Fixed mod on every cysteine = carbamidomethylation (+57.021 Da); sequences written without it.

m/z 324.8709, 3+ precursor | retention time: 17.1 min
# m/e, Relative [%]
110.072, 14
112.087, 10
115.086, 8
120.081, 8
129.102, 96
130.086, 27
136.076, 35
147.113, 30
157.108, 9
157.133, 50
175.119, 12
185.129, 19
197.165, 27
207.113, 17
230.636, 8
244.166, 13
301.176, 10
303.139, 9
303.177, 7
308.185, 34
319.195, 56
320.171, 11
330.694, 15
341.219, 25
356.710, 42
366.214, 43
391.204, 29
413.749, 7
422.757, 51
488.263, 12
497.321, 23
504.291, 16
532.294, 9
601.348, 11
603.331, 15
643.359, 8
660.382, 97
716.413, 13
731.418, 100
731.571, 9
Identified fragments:
y1+	147.113
y2+	244.166
y3+	341.219
y4+	497.321
y5+	660.382
y5++	330.694
y6+	731.418
y6++	366.214
y7++	422.757
b7++	413.749
y1-H2O+	129.102
y1-NH3+	130.086
y5-NH3+	643.359
b5-NH3++	308.185
b6-NH3++	356.710
parent-NH3+++	319.195
int. LA-CO	157.133
int. LA	185.129
int. YR	320.171
int. AYRP	488.263
int. LAYR	504.291
imm(R-NH3)	112.087
imm(Y)	136.076
Interpretation: KLAYRPPK, probability 99%
Modifications: none | Molecular formula: C46H77N13O10 | Error: -0.8 ppm | Matched intensity: 79% | Cleavages seen: 7 of 7 | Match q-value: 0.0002 | Neutral mass: 971.591 Da | Order not fixed by the main ion series: none

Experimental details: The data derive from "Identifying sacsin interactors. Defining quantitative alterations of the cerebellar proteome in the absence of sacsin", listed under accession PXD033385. The study covers Homo sapiens and Mus musculus. Sample details: strain: C57BL/6; material: cerebellum; genotype: Sacs knockout; extract: whole tissue lysate (8 M urea); method: Orbitrap Exploris 480. Enzyme used for proteolysis: trypsin. Fragmentation mode: HCD.